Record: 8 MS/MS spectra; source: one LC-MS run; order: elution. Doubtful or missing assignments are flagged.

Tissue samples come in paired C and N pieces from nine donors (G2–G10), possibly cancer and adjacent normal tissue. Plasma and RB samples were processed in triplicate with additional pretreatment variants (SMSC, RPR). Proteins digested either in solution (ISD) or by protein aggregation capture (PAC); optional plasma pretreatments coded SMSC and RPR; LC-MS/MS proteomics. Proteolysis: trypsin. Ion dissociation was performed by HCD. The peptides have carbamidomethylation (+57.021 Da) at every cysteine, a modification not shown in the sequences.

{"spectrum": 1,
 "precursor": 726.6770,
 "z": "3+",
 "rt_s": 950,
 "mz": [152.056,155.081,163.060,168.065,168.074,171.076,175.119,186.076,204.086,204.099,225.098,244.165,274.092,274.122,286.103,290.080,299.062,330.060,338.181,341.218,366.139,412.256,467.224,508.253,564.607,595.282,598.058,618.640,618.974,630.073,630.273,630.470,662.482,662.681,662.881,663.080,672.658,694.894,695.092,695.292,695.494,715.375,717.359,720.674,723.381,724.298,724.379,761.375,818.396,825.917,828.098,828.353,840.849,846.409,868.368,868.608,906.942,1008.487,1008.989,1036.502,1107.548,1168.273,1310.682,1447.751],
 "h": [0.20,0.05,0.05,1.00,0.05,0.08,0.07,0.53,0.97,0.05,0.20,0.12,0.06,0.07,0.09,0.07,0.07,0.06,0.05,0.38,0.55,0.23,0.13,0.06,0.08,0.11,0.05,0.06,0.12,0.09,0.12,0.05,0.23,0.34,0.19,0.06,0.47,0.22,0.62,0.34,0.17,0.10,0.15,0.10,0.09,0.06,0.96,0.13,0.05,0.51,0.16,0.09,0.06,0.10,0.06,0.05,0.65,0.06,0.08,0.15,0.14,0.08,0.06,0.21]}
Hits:
#1 HSLEQKPTDAPPK and O-linked sugar of composition HexNAc2Hex2 (+730.264 Da), position not fixed by the fragments (fairly high)
Labelled peaks: ox HexNAc-2H2O (168.065); ox HexNAc-H2O (186.076); ox HexNAc (204.086); b2 (225.098); y2 (244.165); b3 (338.181); y3 (341.218); ox HexHexNAc (366.139); y4 (412.256); b4 (467.224); b5 (595.282); b6 (723.381); Y0^2 (724.379); Y1^2 (825.917); b9 (1036.502); b10 (1107.548); y12 (1310.682); Y0 (1447.751)

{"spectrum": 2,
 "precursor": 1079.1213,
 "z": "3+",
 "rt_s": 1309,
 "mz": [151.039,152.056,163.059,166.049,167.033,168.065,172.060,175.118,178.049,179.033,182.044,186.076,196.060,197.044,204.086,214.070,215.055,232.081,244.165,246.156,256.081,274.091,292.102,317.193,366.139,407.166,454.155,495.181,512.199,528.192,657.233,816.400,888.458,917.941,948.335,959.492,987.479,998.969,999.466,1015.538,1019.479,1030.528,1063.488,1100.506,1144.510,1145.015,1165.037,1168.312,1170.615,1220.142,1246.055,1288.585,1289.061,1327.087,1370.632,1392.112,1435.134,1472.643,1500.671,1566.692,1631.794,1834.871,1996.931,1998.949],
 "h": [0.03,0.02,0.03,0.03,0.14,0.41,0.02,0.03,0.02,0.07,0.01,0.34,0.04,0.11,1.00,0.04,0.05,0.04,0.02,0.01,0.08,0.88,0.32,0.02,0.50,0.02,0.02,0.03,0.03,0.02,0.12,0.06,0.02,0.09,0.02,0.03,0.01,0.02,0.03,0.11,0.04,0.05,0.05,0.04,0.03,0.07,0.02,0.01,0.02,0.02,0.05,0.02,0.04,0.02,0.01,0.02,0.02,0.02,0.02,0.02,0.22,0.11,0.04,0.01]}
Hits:
#1 GQDSTIAASEQQVAAR and O-linked sugar of composition HexNAc2Hex2NeuAc3 (+1603.551 Da), position not fixed by the fragments (fairly high)
Labelled peaks: ox HexNAc-2H2O (168.065); y1 (175.118); ox HexNAc-H2O (186.076); ox HexNAc (204.086); y2 (246.156); ox NeuAc-H2O (274.091); ox NeuAc (292.102); y3 (317.193); ox HexHexNAc (366.139); ox Hex2HexNAc (528.192); ox HexHexNAcNeuAc (657.233); Y0^2 (816.400); y8 (888.458); Y1^2 (917.941); y9 (959.492); y10 (1030.528); Y0 (1631.794); Y1 (1834.871)

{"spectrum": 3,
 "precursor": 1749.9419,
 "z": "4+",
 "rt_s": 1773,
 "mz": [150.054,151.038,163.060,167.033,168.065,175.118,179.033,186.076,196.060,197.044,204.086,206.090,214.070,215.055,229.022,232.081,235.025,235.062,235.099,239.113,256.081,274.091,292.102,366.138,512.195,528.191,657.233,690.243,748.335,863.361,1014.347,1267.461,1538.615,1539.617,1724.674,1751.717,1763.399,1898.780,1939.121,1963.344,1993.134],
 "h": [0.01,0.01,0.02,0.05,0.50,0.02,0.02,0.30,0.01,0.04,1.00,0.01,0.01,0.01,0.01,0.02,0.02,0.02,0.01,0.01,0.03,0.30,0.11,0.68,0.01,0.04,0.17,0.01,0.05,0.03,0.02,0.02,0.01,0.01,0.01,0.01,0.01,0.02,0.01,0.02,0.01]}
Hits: no confident match

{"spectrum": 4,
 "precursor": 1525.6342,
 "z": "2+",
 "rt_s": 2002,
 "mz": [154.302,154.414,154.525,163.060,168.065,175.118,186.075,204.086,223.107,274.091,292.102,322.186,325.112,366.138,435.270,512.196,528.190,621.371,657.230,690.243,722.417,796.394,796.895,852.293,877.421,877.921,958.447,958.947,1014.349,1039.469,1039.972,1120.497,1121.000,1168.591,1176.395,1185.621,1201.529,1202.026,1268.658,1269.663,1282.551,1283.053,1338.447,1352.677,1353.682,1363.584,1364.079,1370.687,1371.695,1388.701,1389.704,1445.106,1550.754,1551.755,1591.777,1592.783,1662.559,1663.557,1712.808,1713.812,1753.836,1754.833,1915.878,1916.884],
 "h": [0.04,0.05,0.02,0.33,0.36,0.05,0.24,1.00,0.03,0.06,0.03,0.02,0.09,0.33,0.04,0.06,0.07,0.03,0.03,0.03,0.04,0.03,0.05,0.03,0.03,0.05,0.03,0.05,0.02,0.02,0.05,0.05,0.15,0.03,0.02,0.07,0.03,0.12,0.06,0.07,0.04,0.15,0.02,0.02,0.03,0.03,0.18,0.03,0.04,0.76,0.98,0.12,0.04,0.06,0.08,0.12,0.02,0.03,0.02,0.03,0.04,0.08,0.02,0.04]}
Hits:
#1 SYNVTSVLFR carrying about 1865 Da of N-glycan of unsettled composition (fairly high)
Labelled peaks: ox HexNAc-2H2O (168.065); y1 (175.118); ox HexNAc-H2O (186.075); ox HexNAc (204.086); a2 (223.107); y2 (322.186); ox HexHexNAc (366.138); y3 (435.270); ox Hex2HexNAc (528.190); y5 (621.371); y6 (722.417); Y2^2 (796.394); Y3^2 (877.421); Y3^2 M+1 (877.921); Y4^2 (958.447); Y4^2 M+1 (958.947); Y5^2 (1039.469); Y5^2 M+1 (1039.972); Y0 (1185.621); Y1 (1388.701); Y1 M+1 (1389.704); Y2 (1591.777); Y2 M+1 (1592.783); Y3 (1753.836); Y3 M+1 (1754.833); Y4 (1915.878)

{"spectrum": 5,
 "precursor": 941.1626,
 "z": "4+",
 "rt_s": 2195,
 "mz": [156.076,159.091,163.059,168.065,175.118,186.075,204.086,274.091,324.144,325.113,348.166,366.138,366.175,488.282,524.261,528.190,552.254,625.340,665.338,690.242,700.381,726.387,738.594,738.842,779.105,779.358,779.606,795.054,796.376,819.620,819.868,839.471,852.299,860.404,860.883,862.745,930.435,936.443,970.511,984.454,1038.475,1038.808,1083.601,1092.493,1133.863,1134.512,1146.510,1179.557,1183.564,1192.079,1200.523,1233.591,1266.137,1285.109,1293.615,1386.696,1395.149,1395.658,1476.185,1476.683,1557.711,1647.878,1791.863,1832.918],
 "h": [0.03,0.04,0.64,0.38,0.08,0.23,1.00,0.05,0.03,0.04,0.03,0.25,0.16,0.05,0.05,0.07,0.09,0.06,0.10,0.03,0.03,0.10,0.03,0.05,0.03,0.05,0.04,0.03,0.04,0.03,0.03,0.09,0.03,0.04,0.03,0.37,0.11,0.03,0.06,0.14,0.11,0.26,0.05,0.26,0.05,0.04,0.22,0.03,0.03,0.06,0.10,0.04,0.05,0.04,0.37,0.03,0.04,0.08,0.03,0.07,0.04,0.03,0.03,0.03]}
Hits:
#1 LDHWLMSN[Glycan:HexNAc2Hex6]SSELMITHALER (fairly high)
Error: -0.1 ppm
Intensity explained: 76%
Cleavages seen: 12 of 19
Order taken from the database: L1-H3, S7-N8, S9-E11, A17-E19
Labelled peaks: immonium W (159.091); ox HexNAc-2H2O (168.065); y1 (175.118); ox HexNAc-H2O (186.075); ox HexNAc (204.086); int(HW) (324.144); b3-18 (348.166); ox HexHexNAc (366.138); b3 (366.175); y4 (488.282); a4 (524.261); ox Hex2HexNAc (528.190); b4 (552.254); y5 (625.340); b5 (665.338); y6 (726.387); Y3^4 (738.594); Y3^4 M+1 (738.842); Y4^4 (779.105); Y4^4 M+1 (779.358); Y4^4 M+2 (779.606); Y0^3 (795.054); b6 (796.376); Y5^4 (819.620); Y5^4 M+1 (819.868); y7 (839.471); Y1^3 (862.745); Y2^3 (930.435); y8 (970.511); Y3^3 (984.454); Y4^3 (1038.475); Y4^3 M+1 (1038.808); y9 (1083.601); Y5^3 (1092.493); Y0^2 (1192.079); Y1^2 (1293.615); y12 (1386.696); Y2^2 (1395.149); Y2^2 M+1 (1395.658); Y3^2 (1476.185); Y3^2 M+1 (1476.683)

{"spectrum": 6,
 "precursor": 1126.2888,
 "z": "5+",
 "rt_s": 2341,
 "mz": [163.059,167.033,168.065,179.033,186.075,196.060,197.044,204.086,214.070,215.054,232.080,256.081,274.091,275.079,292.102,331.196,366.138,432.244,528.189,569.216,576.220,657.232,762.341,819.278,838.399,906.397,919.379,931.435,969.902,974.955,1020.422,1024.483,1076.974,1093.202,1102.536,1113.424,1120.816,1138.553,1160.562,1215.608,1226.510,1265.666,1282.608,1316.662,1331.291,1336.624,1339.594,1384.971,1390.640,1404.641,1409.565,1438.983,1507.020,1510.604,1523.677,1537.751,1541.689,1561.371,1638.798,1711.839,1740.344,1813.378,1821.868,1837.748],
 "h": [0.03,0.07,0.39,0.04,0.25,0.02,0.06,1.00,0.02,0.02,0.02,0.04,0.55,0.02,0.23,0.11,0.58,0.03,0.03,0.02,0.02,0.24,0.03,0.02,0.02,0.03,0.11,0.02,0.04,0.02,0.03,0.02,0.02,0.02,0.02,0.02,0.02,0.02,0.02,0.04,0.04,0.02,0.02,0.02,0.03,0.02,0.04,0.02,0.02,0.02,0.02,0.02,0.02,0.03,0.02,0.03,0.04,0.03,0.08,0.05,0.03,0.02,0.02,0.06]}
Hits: not identified

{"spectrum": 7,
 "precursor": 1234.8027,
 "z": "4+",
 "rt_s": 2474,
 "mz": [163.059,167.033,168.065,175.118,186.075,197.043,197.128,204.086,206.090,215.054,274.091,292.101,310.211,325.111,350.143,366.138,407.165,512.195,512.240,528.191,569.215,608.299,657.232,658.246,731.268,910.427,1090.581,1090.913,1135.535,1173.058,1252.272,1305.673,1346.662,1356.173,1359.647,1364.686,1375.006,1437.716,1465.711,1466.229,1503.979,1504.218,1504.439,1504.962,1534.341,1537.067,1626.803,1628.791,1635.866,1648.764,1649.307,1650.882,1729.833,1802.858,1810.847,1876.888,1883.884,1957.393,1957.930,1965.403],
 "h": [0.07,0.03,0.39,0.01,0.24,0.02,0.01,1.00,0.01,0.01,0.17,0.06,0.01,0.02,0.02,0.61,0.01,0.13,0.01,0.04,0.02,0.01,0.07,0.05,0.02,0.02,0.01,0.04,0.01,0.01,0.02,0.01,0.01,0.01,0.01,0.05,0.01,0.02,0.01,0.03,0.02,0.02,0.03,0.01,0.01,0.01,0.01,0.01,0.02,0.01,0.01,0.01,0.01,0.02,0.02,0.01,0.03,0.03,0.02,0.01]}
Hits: no reliable match

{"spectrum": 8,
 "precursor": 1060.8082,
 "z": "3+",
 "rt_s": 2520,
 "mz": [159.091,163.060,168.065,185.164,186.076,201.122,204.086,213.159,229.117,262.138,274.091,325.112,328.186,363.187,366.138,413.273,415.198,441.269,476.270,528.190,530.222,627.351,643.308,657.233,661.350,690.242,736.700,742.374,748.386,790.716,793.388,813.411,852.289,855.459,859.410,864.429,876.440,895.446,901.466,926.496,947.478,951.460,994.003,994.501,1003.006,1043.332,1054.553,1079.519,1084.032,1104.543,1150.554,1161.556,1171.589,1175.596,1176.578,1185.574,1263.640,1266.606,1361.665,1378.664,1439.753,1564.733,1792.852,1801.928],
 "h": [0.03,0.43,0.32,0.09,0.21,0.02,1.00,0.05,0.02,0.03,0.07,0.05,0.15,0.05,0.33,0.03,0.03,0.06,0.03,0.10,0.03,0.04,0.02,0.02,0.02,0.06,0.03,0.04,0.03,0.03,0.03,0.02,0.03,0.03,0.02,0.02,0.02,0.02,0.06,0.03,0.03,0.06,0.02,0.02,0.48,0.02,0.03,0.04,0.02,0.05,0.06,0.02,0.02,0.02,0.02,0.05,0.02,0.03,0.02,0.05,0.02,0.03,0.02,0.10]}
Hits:
#1 VIDLWDLAQSANLTDK, glycosylated (about 1378 Da of glycan, composition uncertain) (fairly high)
Labelled peaks: immonium W (159.091); ox HexNAc-2H2O (168.065); a2 (185.164); ox HexNAc-H2O (186.076); int(ID-28) (201.122); ox HexNAc (204.086); b2 (213.159); int(ID) (229.117); y2 (262.138); b3 (328.186); y3 (363.187); ox HexHexNAc (366.138); a4 (413.273); int(DLW) (415.198); b4 (441.269); y4 (476.270); ox Hex2HexNAc (528.190); int(DLWD) (530.222); b5 (627.351); y6 (661.350); Y2^3 (736.700); b6 (742.374); y7 (748.386); Y3^3 (790.716); b7 (855.459); y8-17 (859.410); y8 (876.440); Y0^2 (901.466); b8 (926.496); y9 (947.478); Y1^2 (1003.006); b9 (1054.553); Y2^2 (1104.543); y11 (1175.596); Y3^2 (1185.574); Y4^2 (1266.606); y12 (1361.665); b13 (1439.753); Y0 (1801.928)